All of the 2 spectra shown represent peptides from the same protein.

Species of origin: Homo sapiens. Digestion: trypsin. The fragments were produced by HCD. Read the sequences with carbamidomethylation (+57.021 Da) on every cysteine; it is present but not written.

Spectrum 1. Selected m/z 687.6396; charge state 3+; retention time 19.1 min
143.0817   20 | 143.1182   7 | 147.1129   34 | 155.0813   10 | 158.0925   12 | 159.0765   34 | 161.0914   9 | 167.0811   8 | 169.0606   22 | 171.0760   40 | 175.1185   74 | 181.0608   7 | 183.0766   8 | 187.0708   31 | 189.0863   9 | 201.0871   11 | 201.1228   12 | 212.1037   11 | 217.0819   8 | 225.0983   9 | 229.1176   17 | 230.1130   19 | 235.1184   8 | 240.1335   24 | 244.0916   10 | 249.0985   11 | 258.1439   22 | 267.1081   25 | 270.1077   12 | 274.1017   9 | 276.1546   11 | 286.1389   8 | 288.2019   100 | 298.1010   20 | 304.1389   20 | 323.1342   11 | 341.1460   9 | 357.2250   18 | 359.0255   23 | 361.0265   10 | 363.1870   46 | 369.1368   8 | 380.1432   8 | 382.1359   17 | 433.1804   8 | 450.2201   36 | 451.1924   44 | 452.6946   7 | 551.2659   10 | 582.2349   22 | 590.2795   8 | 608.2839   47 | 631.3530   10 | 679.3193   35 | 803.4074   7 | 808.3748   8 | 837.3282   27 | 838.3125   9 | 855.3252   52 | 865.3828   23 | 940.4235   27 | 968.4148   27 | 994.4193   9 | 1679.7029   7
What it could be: {"PSHEMTDGLVEGEAGTSSEK": "high"}
Fragment assignments: {"y1+": 147.11, "b2-H2O+": 167.08, "int. AGT-H2O": 212.10, "int. AGT": 230.11, "y2-H2O+": 258.14, "int. TDG": 274.10, "y2+": 276.15, "int. DGL": 286.14, "b3-H2O+": 304.14, "y3+": 363.19, "b4-H2O+": 433.18, "y4+": 450.22, "b4+": 451.19, "y5+": 551.27, "b5+": 582.23, "y6-H2O+": 590.28, "y6+": 608.28, "y7+": 679.32, "y8+": 808.37, "b8-H2O+": 837.33, "b8+": 855.33, "y9+": 865.38, "a9+": 940.42, "b9+": 968.41, "y10+": 994.42}

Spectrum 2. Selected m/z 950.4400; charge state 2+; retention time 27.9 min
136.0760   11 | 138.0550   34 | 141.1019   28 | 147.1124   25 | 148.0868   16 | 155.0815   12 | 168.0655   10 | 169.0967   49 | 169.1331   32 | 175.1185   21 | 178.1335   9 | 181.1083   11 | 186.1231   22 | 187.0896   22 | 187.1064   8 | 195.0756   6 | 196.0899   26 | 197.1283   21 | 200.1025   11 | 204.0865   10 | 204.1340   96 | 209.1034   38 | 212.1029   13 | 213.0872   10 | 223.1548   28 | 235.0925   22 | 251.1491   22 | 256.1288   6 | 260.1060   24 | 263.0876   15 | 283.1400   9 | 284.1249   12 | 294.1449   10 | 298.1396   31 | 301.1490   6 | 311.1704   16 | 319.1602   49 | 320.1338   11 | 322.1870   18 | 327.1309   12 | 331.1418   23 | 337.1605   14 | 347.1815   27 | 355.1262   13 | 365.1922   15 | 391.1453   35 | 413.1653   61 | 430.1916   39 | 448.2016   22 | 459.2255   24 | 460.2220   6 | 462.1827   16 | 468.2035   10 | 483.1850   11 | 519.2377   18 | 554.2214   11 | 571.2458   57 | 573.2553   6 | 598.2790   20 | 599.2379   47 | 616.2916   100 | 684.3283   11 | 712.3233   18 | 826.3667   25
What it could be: {"MMQAHINPVFDPAEDGK": "high"}
Fragment assignments: {"y1+": 147.11, "y2-H2O+": 186.12, "y2-NH3+": 187.11, "y2+": 204.13, "a2+": 235.09, "b2+": 263.09, "int. DPA": 284.12, "int. PAE": 298.14, "y3-H2O+": 301.15, "int. NPV": 311.17, "y3+": 319.16, "int. AHI": 322.19, "int. MQA": 331.14, "int. QAH": 337.16, "int. HIN": 365.19, "b3+": 391.15, "int. DPAE": 413.17, "y4-H2O+": 430.19, "y4+": 448.20, "int. PVFD": 459.23, "b4+": 462.18, "int. MQAH": 468.20, "y5+": 519.24, "a5+": 571.25, "y6-H2O+": 598.28, "b5+": 599.24, "y6+": 616.29, "a6+": 684.33, "b6+": 712.32, "b7+": 826.37}

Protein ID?
Solute carrier family 12 member 3 (SLC12A3, P55017).

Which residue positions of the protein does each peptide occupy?
PSHEMTDGLVEGEAGTSSEK (109-128), MMQAHINPVFDPAEDGK (785-801).

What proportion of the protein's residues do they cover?
Coverage 4% (37/1021 residues).